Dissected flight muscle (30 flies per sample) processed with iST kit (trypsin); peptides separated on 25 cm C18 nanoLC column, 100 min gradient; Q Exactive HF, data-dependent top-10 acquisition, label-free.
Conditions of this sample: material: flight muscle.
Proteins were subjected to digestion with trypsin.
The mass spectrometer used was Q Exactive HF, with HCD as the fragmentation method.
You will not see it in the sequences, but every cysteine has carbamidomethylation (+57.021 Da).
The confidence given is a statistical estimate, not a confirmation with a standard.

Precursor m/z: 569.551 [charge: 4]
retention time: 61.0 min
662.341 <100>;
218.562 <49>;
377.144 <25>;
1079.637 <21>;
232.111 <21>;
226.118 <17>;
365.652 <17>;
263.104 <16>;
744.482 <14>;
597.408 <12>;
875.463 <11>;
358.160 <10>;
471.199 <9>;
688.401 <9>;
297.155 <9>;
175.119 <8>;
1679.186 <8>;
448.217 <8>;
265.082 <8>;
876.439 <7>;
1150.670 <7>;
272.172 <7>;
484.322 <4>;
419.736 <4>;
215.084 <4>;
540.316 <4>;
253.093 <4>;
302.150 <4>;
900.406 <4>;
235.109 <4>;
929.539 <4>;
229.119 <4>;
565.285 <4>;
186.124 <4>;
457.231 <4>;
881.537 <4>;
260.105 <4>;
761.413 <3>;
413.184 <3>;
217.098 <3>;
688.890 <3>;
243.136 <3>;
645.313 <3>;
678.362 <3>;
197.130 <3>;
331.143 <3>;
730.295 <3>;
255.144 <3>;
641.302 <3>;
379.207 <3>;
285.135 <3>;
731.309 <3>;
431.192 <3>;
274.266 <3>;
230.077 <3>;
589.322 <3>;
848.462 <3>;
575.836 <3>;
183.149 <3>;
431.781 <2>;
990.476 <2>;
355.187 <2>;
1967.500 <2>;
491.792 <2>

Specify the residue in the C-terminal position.
The residue is arginine (R).

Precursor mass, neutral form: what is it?
2274.175 Da, found by subtracting 1.00728 from the m/z and multiplying the difference by 4.

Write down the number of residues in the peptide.
20 amino acid residues.

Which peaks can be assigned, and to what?
1079.637 = y9+; 232.111 = a2+; 365.652 = b6++; 744.482 = y6+; 597.408 = y5+; 471.199 = internal AFHD; 688.401 = y12++; 297.155 = internal APQ; 175.119 = y1+; 1150.670 = y10+; 272.172 = y2+; 484.322 = y4+; 540.316 = y9++; 900.406 = b8+; 565.285 = prec-NH3++++; 881.537 = y7+; 260.105 = b2+; 331.143 = b3+; 730.295 = b6+; 255.144 = y2-NH3+; 575.836 = y10++; 491.792 = y8++

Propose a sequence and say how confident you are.
CVAFHDVAPQAPTHFLVIPR (99%)
Probable co-eluting peptide: FDNVPWGFR, 2+, precursor 569.28. Ions: 263.104 = b2+; 377.144 = b3+; 379.207 = y3+; 662.341 = y5+; 761.413 = y6+; 990.476 = y8+